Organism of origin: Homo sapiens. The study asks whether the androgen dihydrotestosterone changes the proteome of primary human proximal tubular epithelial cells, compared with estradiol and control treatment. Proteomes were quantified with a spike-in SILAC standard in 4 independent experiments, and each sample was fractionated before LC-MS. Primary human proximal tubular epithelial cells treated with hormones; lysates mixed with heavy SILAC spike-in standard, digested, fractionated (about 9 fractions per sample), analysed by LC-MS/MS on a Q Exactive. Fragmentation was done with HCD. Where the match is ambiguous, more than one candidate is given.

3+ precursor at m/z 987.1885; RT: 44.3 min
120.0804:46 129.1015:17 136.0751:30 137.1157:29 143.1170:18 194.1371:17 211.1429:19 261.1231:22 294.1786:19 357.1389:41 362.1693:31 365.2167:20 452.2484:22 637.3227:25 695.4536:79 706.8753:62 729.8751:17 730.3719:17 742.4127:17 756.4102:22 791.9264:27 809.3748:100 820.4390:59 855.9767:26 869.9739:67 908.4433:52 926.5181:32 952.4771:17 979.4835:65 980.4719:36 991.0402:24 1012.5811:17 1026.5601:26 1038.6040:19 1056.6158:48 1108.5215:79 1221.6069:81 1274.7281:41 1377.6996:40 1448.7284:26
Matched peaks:
294.1786 y2 +FK
365.2167 y3 +A
452.2484 y4 +S
637.3227 y6 +NA
809.3748 y8 +GD
908.4433 y9 +V
979.4835 y10 +A
1108.5215 y11 +E
1221.6069 y12 +I
1377.6996 y14 +GV
1448.7284 y15 +A
952.4771 y20++
695.4536 b6
1056.6158 b9 +PYT
706.8753 b13++
756.4102 b14++ +V
791.9264 b15++ +A
820.4390 b16++ +G
869.9739 b17++ +V
926.5181 b18++ +I
991.0402 b19++ +E
1026.5601 b20++ +A
129.1015 y1-H2O
1038.6040 b9-H2O
211.1429 internal-PL
261.1231 internal-PY
357.1389 internal-PGSD
362.1693 internal-PYT
120.0804 Imm-F
136.0751 Imm-Y
Peptide matches: {"SRKPLLPYTPGSDVAGVIEAVGDNASAFK": 0.99}
Theoretical neutral mass: 2958.5451 Da
Error: -0.5 ppm
Measured neutral mass: 2958.544 Da